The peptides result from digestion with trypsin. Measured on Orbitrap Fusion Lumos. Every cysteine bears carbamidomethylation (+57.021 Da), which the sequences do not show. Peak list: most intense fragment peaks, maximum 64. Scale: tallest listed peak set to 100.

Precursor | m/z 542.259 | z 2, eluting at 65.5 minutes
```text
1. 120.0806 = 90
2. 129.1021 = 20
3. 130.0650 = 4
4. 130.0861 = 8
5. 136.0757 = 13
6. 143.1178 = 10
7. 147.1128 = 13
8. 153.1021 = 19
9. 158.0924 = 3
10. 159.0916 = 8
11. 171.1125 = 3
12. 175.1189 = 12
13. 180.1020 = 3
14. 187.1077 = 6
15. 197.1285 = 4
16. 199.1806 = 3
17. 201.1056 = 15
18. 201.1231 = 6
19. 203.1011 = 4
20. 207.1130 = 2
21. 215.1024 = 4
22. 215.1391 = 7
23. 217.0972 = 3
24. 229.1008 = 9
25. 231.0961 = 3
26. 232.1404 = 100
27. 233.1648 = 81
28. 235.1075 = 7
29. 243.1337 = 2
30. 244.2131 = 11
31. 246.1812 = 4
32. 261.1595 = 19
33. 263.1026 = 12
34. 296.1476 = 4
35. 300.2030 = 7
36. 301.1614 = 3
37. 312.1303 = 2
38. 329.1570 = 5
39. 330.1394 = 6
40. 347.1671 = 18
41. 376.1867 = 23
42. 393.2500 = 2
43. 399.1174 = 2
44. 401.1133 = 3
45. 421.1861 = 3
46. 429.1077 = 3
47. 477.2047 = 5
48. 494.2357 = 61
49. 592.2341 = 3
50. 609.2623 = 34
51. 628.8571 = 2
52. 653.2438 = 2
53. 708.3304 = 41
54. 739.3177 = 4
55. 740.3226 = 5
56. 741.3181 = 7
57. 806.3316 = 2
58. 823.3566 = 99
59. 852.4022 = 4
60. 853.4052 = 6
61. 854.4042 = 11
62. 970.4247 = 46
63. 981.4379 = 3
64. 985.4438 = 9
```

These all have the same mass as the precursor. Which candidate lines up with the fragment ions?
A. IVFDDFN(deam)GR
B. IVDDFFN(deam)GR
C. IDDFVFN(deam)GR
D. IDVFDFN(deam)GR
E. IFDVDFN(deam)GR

Selected: E, IFDVDFN(deam)GR.

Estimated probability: 99%
Peak identities: 175.12 [y1], 232.14 [y2], 347.17 [y3], 494.24 [y4], 609.26 [y5], 708.33 [y6], 823.36 [y7], 970.42 [y8], 261.16 [b2], 376.19 [b3], 158.09 [y1-NH3], 329.16 [y3-H2O], 330.14 [y3-NH3], 477.20 [y4-NH3], 592.23 [y5-NH3], 806.33 [y7-NH3], 233.16 [a2], 187.11 [int DV-CO], 215.10 [int DV], 235.11 [int FD-CO], 263.10 [int FD], 120.08 [immonium F]